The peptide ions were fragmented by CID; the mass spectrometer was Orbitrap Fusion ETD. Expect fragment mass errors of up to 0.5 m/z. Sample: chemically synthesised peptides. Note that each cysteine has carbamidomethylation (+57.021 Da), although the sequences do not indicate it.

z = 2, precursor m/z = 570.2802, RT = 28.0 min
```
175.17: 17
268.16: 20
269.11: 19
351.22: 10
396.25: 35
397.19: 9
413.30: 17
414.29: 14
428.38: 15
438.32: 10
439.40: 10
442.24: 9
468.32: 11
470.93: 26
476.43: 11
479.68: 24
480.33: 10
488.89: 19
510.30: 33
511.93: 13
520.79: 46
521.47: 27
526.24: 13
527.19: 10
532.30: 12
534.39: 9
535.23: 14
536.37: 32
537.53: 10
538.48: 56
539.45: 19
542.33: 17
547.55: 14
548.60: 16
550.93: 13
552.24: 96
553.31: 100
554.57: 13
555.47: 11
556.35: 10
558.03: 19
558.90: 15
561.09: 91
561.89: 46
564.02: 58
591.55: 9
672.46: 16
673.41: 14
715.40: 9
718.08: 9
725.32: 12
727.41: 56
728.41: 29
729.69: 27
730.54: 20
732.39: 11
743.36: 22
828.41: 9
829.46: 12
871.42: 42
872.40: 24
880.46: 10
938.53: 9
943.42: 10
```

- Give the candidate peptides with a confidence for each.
  VPAM(+15.99)WAAKSY, near certain, 99%

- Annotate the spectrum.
  268.16 -> b3, 269.11 -> y2, 397.19 -> y3 or b4-18, 468.32 -> y4, 520.79 -> y9^2, 561.09 -> p-18^2, 672.46 -> b6, 725.32 -> y6, 743.36 -> b7, 871.42 -> b8, 872.40 -> y7, 943.42 -> y8

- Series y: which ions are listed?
  y2, y4, y6, y7, y8 and y9.

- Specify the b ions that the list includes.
  b3, b6, b7 and b8.

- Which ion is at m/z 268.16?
  m/z 268.16 is identified as b3, representing the first 3 residues (VPA), charge 1+.